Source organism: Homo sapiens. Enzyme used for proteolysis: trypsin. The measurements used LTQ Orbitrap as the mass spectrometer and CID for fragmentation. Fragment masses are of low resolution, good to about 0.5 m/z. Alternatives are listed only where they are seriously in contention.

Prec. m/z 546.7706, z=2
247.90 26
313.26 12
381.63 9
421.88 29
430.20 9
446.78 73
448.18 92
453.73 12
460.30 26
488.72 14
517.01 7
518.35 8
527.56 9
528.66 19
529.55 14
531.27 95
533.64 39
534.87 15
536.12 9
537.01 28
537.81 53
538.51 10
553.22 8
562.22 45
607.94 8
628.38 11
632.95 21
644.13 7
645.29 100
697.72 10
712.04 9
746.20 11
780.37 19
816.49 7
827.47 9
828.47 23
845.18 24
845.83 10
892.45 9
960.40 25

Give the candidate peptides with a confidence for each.
AQIFANTVDN
Confidence in the match: 99%

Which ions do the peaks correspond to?
247.90 (y2); 313.26 (b3); 430.20 (y4-H2O); 448.18 (y4); 460.30 (b4); 531.27 (b5); 537.81 (precursor-H2O^2); 562.22 (y5); 628.38 (b6-NH3); 645.29 (b6); 746.20 (b7); 780.37 (y7); 827.47 (b8-H2O); 828.47 (b8-NH3); 960.40 (b9)

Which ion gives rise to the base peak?
m/z: 645.29 | Ion: b6 | Description: the first 6 residues (AQIFAN), charge 1+

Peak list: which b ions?
b3, b4, b5, b6, b7 and b9.

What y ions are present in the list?
y2, y4, y5 and y7.

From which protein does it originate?
Keratin, type I cytoskeletal 18 (KRT18, P05783), residues 138 to 147.